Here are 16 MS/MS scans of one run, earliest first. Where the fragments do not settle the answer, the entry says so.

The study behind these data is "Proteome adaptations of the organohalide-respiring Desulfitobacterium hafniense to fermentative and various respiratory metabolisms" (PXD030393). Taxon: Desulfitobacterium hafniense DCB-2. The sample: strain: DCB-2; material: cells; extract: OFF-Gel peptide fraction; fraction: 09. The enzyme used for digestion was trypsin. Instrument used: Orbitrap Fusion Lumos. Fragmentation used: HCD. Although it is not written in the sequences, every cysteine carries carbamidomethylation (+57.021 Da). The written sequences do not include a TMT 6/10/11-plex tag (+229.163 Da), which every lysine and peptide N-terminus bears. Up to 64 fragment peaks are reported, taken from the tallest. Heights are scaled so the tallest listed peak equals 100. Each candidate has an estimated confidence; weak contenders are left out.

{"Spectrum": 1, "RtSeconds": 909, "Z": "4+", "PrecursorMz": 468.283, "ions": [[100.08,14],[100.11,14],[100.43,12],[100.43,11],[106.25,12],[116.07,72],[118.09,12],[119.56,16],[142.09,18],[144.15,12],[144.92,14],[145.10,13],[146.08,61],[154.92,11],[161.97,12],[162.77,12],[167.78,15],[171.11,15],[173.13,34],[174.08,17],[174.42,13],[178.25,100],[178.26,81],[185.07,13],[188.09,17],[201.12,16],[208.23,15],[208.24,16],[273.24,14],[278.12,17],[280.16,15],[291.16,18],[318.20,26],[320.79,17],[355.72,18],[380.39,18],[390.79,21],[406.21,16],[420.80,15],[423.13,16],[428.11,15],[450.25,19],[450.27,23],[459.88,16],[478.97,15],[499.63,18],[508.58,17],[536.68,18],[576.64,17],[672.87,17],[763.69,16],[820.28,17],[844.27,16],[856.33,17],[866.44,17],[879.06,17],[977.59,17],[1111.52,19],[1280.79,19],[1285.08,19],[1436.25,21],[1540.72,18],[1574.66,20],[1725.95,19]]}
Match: no confident match
Measured neutral mass: 1869.103 Da

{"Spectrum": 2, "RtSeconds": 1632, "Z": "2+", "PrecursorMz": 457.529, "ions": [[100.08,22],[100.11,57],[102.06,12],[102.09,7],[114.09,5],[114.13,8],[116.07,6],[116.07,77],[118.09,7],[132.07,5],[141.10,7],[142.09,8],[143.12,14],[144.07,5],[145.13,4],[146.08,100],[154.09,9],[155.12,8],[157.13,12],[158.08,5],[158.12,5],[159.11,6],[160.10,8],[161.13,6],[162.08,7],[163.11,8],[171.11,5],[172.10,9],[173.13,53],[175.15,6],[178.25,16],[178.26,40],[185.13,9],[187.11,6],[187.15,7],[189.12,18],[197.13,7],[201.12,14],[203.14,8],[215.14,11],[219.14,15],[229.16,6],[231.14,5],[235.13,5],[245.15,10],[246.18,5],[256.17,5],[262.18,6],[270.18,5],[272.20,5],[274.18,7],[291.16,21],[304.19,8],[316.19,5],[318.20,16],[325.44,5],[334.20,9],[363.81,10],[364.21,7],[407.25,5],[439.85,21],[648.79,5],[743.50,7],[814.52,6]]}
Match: unknown
Measured neutral mass: 913.043 Da

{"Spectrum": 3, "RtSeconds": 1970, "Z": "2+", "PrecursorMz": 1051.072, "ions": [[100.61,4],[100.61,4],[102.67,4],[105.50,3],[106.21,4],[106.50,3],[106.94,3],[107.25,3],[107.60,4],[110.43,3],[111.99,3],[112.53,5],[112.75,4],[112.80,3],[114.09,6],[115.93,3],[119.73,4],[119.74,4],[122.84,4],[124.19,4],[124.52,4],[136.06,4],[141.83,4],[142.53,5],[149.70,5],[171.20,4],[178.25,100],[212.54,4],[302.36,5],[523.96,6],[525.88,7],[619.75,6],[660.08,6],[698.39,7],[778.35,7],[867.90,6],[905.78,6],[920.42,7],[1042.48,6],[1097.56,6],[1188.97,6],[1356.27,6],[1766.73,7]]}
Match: no reliable match
Measured neutral mass: 2100.129 Da

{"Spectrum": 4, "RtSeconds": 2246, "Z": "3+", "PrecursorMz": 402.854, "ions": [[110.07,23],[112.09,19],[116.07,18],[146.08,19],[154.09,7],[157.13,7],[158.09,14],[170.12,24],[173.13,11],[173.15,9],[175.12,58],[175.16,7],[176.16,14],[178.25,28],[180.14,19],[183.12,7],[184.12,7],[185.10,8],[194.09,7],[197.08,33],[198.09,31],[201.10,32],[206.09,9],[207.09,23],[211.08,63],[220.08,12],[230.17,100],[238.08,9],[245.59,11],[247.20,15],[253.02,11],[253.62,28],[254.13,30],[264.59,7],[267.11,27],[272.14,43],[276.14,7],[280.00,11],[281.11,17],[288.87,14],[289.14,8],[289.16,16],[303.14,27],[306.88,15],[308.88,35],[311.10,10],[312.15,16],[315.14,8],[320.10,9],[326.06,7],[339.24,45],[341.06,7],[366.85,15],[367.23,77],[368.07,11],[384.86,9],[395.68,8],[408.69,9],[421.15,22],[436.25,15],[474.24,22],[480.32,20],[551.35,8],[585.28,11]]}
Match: unknown
Measured neutral mass: 1205.540 Da

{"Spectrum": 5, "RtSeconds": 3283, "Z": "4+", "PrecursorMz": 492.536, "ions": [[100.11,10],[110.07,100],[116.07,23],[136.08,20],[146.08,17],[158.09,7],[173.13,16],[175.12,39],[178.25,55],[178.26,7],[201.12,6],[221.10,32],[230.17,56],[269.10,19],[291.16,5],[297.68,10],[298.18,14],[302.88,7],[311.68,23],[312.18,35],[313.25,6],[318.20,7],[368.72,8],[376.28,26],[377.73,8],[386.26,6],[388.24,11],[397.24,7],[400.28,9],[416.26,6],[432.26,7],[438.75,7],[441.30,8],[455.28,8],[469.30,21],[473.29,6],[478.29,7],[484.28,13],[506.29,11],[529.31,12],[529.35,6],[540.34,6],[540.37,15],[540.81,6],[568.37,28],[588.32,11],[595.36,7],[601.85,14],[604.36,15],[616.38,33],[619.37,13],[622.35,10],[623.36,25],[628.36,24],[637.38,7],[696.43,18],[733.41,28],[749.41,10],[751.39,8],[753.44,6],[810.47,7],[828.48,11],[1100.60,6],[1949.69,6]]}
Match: GVSQEDKVHPSVAR (probable, 95%)
Intensity explained: 26%; Backbone bonds with an ion: 7 of 13; Protein match: Sigma54 specific transcriptional regulator, Fis family (Dhaf_1014, B8FYI7); Species: Desulfitobacterium hafniense; Measured neutral mass: 1966.115 Da
Fragment assignments: 110.07 = imm H; 158.09 = y1-NH3+; 175.12 = y1+; 230.17 = tag ion; 386.26 = b2+; 432.26 = y4+; 455.28 = b3-H2O+; 473.29 = b3+; 529.31 = y5+; 601.85 = b7++; 619.37 = y9++

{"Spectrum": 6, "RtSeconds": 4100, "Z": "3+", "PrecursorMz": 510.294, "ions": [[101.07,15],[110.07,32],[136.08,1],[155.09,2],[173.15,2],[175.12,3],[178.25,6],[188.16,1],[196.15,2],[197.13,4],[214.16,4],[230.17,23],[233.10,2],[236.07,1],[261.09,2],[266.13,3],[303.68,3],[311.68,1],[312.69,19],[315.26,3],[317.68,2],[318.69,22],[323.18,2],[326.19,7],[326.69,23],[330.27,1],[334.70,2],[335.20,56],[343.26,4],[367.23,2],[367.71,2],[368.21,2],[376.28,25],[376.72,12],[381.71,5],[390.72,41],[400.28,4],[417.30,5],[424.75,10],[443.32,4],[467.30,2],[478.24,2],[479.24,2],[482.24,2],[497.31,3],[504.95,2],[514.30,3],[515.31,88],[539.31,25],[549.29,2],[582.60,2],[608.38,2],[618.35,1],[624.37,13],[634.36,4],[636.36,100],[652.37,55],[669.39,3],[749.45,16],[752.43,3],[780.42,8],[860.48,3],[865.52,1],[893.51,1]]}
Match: unknown
Measured neutral mass: 1527.860 Da

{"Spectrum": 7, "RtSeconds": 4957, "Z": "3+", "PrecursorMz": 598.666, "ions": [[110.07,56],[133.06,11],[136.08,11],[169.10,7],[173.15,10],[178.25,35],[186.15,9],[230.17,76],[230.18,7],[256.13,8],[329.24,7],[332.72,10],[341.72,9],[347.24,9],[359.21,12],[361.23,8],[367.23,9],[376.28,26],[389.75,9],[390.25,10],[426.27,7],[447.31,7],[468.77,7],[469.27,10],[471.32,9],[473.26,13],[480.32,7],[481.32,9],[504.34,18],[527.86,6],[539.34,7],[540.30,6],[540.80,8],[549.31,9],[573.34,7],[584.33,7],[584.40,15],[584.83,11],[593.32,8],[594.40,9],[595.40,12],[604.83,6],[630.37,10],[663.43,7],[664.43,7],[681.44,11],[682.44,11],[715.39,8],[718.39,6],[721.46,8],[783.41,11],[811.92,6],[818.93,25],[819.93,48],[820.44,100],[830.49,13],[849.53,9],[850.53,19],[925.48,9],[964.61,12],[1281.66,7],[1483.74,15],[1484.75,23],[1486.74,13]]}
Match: no confident match
Measured neutral mass: 1792.976 Da

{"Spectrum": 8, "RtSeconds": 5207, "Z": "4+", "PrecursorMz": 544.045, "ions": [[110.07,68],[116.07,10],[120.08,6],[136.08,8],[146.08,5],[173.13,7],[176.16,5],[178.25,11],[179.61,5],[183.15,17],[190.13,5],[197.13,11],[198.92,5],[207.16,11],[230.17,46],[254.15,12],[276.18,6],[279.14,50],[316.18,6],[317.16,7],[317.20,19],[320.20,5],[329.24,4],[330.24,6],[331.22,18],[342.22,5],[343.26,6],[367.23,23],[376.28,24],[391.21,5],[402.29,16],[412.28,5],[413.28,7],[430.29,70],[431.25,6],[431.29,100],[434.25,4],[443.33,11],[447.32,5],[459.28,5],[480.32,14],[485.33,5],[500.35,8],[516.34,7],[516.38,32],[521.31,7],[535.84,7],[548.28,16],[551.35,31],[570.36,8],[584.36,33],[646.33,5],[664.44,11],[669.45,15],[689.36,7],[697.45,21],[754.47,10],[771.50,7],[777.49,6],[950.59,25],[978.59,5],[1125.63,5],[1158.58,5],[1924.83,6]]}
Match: unknown
Measured neutral mass: 2172.151 Da

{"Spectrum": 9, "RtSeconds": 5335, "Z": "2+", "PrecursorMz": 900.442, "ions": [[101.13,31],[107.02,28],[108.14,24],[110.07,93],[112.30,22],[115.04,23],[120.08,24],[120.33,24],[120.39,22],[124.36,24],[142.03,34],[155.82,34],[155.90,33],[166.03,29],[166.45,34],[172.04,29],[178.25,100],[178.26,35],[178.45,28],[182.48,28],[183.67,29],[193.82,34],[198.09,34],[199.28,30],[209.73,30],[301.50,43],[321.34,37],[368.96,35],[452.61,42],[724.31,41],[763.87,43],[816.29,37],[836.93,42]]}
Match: none found
Measured neutral mass: 1798.869 Da

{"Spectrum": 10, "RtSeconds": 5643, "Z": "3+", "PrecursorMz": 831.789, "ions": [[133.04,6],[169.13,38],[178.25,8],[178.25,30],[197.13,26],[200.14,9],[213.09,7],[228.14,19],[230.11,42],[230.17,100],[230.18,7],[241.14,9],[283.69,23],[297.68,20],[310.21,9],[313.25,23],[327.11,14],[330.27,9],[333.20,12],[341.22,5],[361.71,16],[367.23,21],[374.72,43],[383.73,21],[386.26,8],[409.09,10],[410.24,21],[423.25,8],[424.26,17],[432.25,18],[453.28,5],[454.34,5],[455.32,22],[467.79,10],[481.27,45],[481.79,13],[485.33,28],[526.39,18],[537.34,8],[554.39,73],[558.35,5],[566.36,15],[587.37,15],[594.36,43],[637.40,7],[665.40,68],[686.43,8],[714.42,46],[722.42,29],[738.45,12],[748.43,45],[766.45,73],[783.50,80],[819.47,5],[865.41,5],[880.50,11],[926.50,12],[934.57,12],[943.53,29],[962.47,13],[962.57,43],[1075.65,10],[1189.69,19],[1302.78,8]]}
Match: not identified
Measured neutral mass: 2492.345 Da

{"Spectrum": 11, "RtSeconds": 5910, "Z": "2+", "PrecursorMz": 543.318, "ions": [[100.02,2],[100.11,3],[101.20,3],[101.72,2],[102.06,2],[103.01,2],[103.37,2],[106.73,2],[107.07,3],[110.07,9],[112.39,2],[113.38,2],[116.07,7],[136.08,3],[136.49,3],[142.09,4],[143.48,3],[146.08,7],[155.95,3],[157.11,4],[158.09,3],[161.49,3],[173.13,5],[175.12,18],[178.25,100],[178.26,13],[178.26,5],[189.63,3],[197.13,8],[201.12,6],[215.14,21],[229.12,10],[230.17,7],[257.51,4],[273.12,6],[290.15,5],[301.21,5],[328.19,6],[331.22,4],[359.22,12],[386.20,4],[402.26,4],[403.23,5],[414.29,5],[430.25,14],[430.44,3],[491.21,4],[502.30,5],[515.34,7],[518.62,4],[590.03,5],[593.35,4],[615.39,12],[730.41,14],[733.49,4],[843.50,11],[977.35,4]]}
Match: no confident match
Measured neutral mass: 1084.621 Da

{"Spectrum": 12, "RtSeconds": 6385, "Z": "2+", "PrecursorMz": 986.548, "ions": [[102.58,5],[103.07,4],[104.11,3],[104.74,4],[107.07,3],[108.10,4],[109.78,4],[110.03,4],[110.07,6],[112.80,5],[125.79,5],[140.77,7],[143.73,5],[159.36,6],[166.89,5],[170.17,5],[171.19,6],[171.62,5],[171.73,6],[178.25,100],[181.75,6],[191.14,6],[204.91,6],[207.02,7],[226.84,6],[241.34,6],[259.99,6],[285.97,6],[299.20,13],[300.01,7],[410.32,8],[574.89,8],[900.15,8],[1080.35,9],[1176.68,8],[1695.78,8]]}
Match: unknown
Measured neutral mass: 1971.081 Da

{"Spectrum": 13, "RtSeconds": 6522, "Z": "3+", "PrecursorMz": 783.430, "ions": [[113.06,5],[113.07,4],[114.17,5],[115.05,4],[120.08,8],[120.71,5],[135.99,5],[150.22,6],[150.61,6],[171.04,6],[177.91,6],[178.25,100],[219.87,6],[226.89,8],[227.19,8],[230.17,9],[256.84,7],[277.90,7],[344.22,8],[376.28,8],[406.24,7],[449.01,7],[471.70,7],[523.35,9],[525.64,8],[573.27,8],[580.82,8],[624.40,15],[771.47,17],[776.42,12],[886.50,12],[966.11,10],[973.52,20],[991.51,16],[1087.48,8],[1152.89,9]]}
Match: no confident match
Measured neutral mass: 2347.268 Da

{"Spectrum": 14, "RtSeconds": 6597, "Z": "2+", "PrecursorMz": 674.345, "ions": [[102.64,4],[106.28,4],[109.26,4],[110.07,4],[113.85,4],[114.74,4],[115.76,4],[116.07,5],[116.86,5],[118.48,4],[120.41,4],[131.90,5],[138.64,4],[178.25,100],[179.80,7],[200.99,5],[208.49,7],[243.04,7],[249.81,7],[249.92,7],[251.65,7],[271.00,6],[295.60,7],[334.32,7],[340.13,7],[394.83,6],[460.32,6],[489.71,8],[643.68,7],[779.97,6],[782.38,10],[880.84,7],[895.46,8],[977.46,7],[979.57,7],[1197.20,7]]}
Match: unidentified
Measured neutral mass: 1346.675 Da

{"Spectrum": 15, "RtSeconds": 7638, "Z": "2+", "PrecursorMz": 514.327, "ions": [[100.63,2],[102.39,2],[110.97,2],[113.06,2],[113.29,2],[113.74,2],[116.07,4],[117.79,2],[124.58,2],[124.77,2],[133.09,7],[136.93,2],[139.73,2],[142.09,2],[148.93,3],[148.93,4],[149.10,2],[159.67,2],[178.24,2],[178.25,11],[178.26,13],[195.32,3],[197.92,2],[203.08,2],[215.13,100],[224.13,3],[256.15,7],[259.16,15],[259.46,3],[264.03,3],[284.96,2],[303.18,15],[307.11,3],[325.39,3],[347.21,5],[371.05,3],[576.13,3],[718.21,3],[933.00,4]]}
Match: not identified
Measured neutral mass: 1026.639 Da

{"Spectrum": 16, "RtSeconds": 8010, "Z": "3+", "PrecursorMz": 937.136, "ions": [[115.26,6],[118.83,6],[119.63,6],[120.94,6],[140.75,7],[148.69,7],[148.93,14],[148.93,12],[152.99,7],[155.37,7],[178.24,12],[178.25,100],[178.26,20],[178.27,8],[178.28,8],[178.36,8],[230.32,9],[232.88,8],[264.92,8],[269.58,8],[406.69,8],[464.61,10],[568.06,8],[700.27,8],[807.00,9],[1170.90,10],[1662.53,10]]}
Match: unknown
Measured neutral mass: 2808.386 Da